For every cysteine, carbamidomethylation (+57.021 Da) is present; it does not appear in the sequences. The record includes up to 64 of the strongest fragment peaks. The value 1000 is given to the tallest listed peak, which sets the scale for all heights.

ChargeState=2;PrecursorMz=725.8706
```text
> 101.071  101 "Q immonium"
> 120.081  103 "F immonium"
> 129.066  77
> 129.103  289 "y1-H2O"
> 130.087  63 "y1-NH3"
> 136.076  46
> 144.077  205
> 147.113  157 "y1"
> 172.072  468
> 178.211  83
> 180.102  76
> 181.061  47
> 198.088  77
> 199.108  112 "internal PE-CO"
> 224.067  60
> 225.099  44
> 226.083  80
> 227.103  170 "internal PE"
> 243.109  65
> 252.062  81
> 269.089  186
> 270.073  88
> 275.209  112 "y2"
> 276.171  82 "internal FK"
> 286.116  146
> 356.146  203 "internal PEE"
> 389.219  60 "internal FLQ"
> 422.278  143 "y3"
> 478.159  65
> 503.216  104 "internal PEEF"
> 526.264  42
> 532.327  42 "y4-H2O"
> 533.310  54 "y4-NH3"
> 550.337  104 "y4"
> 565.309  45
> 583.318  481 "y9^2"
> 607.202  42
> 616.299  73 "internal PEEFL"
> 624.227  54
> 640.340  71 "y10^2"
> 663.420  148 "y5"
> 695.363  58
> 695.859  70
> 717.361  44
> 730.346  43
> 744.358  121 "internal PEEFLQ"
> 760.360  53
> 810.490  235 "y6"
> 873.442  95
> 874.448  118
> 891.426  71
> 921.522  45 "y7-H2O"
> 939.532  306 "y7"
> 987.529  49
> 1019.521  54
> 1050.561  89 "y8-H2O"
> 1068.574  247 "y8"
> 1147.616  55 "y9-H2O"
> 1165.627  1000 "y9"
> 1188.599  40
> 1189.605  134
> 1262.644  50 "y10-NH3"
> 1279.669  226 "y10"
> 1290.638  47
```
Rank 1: [Acetyl]-Q[Deamidated]NPEEFLQFKK
Assignment confidence: 0.45
Competing matches: [Acetyl]-QNPEEFLQFKK via the M+1 peak (prob. 0.35); [Acetyl]-QN[Deamidated]PEEFLQFKK (prob. 0.05)

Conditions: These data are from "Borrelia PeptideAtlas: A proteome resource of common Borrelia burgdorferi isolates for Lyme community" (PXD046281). The sample originates from Borreliella burgdorferi. Sample conditions: run type: fraction series; strain: B31-5A4; extract: total proteome, high pH reversed-phase fractionation; fraction: fraction 2.